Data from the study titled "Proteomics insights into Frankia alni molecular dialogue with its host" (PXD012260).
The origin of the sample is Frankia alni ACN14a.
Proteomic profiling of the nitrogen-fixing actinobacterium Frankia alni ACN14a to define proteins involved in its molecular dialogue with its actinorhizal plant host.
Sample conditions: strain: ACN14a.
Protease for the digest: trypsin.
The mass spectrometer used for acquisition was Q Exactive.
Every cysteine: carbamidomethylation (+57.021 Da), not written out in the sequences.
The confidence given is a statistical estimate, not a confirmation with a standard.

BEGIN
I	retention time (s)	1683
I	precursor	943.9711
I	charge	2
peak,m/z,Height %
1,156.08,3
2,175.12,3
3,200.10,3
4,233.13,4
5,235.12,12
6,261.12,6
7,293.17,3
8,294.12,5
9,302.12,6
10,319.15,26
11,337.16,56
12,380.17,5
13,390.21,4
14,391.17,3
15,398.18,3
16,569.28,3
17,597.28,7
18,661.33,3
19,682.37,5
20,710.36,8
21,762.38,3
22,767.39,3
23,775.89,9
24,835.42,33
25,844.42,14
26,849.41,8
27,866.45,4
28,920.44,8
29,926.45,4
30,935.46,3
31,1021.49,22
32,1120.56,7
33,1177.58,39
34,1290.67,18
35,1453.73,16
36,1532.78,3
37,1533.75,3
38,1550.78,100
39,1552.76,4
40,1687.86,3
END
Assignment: AQHPYLGVTASTAAENTR
Match probability: 99%
Modifications: none; Theoretical neutral mass: 1885.9282 Da; Precursor mass error: -0.3 ppm; Cleavages seen: 13 of 17; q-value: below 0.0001; Protein match: Serine protease, heat shock protein (FRAAL0094, Q0RUG4); Protein positions: 273-290; Observed mass: 1885.928 Da; Order not fixed by the main ion series: A1-Q2, A13-E15, N16-T17
Interpreted peaks: 175.12 (y1); 200.10 (b2); 233.13 (PY-CO internal); 235.12 (HP internal); 261.12 (PY internal); 319.15 (b3-H2O); 337.16 (b3); 390.21 (y3); 398.18 (HPY internal); 569.28 (a5); 597.28 (b5); 661.33 (y6); 682.37 (a6); 710.36 (b6); 762.38 (y7); 767.39 (b7); 775.89 (y15^2); 835.42 (y16-H2O^2); 844.42 (y16^2); 849.41 (y8); 866.45 (b8); 920.44 (y9); 935.46 (prec-NH3^2); 1021.49 (y10); 1120.56 (y11); 1177.58 (y12); 1290.67 (y13); 1453.73 (y14); 1532.78 (y15-H2O); 1533.75 (y15-NH3); 1550.78 (y15)